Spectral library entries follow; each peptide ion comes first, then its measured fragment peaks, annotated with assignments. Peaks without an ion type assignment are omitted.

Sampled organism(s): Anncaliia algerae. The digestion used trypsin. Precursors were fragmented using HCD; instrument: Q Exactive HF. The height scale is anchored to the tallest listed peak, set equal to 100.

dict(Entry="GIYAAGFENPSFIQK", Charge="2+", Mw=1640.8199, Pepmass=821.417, Mz=np.array([129.102, 136.075, 143.117, 171.112, 207.112, 235.108, 257.160, 275.172, 334.177, 405.216, 719.405, 962.485, 1166.588]), i=np.array([11, 100, 24, 13, 15, 23, 16, 20, 37, 16, 46, 18, 25]), annotation=["y1-H2O", "immonium Y", "a2", "b2", "internal YA-CO", "internal YA", "y2-H2O", "y2", "b3", "b4", "y6", "y8", "y10"])
Probability: 0.99

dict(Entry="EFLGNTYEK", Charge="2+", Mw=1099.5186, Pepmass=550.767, Mz=np.array([102.055, 120.081, 129.102, 130.086, 136.076, 147.113, 171.112, 216.098, 237.125, 249.123, 255.108, 258.145, 259.108, 265.117, 273.120, 276.156, 277.119, 285.154, 372.189, 412.714, 439.218, 540.264, 637.282, 654.310, 693.328, 694.306, 711.331, 824.411]), i=np.array([11, 53, 91, 29, 25, 51, 8, 8, 4, 87, 11, 30, 15, 8, 11, 25, 20, 6, 15, 6, 22, 17, 7, 14, 5, 11, 100, 37]), annotation=["a1", "immonium F", "y1-H2O", "y1-NH3", "immonium Y", "y1", "internal LG", "internal NT", "internal TY-CO", "a2", "internal GNT-H2O", "y2-H2O", "b2-H2O", "internal TY", "internal GNT", "y2", "b2", "internal LGN", "b3-H2O", "y7 2+", "y3", "y4", "y5-NH3", "y5", "y6-H2O", "y6-NH3", "y6", "y7"])
Probability: 0.99